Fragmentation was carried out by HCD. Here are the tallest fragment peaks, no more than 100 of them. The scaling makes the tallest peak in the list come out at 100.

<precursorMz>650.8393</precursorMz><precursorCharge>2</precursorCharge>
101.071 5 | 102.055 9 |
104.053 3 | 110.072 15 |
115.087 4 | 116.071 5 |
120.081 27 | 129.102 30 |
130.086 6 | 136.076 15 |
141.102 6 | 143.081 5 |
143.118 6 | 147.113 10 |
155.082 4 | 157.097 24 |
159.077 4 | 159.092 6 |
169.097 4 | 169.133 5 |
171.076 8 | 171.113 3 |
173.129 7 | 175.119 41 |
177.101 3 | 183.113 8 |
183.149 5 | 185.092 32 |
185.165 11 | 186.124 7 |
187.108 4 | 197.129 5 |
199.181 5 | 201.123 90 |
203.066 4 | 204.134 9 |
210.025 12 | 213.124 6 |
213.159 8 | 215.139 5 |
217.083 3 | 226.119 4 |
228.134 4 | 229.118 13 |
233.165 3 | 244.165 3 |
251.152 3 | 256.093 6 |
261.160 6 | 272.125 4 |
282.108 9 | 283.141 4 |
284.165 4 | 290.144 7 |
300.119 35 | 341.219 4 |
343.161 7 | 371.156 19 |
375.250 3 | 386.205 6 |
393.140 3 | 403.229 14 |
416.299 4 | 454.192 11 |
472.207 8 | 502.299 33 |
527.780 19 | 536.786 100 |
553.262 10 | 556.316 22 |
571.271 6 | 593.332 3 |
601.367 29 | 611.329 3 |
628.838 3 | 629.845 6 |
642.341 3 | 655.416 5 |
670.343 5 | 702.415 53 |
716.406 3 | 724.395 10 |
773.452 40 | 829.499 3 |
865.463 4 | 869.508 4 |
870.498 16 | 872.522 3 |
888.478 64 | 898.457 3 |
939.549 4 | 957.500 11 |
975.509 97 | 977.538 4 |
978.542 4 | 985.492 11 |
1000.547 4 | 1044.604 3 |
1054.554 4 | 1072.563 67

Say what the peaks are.
y1 +R 175.119 | y2 +N[Deamidated] 290.144 | y3 +L 403.229 | y4 +V 502.299 | y5 +V 601.367 | y6 +T 702.415 | y7 +A 773.452 | y8 +D 888.478 | y9 +S 975.509 | y10 +P 1072.563 | y10 2+ 536.786 | y11 2+ +L 593.332 | b2 +DL 229.118 | b9 898.457 | y3-NH3 386.205 | y9-H2O 957.500 | y10-H2O 1054.554 | y10-H2O 2+ 527.780 | a2 201.123 | internal PS-CO 157.097 | internal PS 185.092 | internal VL-CO 185.165 | internal SD 203.066 | internal VL 213.159 | internal PSD-H2O 282.108 | internal PSD 300.119 | internal PSDA 371.156 | internal PSDAT 472.207 | internal PSDATV 571.271

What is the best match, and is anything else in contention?
DLPSDATVVLN[Deamidated]R
P(correct): 99%